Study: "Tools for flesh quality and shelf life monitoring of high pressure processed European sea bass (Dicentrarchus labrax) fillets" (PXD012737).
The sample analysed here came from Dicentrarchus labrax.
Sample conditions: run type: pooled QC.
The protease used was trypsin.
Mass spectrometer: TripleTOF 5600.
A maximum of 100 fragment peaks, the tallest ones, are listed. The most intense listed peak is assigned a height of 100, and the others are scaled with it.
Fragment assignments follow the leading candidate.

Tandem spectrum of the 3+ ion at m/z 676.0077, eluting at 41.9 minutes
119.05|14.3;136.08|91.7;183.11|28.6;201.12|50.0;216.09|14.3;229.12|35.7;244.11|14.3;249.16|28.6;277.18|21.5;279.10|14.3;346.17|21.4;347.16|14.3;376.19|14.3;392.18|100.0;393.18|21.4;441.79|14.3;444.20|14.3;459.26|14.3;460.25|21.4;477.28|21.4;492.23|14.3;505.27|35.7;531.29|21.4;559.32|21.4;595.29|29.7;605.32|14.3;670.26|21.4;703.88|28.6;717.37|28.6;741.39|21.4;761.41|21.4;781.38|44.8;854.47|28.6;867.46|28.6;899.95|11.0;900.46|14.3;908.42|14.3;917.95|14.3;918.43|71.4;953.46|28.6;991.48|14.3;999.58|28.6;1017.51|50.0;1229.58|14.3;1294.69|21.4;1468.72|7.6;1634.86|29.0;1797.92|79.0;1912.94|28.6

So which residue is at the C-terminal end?
The residue is lysine (K).

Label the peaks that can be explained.
595.29 → y5
781.38 → y6 +W
918.43 → y7 +H
1017.51 → y8 +V
703.88 → y11++ +LYL
1634.86 → y13 +LD
1797.92 → y14 +Y
1912.94 → y15 +D
229.12 → b2 +LD
392.18 → b3 +Y
505.27 → b4 +L
201.12 → a2
136.08 → imm. Y

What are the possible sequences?
LDYLDLYLVHWPM[+15.9949]GFK
Reliability: near certain, 99%

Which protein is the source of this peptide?
aldose reductase (LOC127359131, A0A8P4G4T6), residues 102 to 117.